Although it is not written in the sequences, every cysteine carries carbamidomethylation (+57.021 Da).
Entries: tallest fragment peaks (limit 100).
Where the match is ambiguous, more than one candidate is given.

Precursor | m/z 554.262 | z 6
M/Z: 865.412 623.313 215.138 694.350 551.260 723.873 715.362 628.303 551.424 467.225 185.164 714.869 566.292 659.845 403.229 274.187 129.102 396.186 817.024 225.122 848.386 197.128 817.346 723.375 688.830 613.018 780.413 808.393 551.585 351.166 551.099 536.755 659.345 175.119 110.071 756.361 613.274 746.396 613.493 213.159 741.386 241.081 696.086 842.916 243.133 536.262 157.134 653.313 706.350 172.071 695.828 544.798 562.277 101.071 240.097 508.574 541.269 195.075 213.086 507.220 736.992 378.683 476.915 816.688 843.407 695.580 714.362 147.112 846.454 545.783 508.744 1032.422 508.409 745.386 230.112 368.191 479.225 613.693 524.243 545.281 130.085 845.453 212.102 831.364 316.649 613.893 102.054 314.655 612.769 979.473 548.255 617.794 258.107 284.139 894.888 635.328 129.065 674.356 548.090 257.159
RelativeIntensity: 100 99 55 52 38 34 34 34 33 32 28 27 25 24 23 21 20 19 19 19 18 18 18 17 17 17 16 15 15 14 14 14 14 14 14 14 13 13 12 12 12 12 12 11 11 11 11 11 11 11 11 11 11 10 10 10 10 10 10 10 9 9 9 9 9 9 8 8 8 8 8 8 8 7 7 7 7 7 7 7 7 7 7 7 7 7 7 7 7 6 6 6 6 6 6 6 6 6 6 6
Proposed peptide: QEPWHGENAKGESGQSTNREQDLLSHEQK isolated at M+1 90%
Formula: C137H211N45O52; Calculated monoisotopic mass: 3318.5250 Da; Share of listed intensity explained: 19%; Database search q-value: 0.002; Organism: Homo sapiens; Order not fixed by the main ion series: Q1-E2, P3-Q15, S16-L23, H26-Q28
Marked peaks: 147.11 [y1], 541.27 [y4], 628.30 [y5], 314.66 [y5++], 741.39 [y6], 842.92 [y14++], 562.28 [y14+++], 258.11 [b2], 129.10 [y1-H2O], 130.09 [y1-NH3], 257.16 [y2-H2O], 524.24 [y4-NH3], 723.38 [y6-H2O], 240.10 [b2-H2O], 241.08 [b2-NH3], 1032.42 [b9-NH3], 101.07 [a1], 230.11 [a2], 551.26 [p-NH3^6], 102.05 [imm. E], 110.07 [imm. H], 551.42 [p-NH3^6 isotope]

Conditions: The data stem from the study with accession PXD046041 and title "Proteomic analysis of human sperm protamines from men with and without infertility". The sample originates from Homo sapiens. Sample details: material: sperm; extract: acid-extracted protamines, gel bands of protamine 1 and 2. For digestion, trypsin was used. Instrument: Orbitrap Fusion Lumos.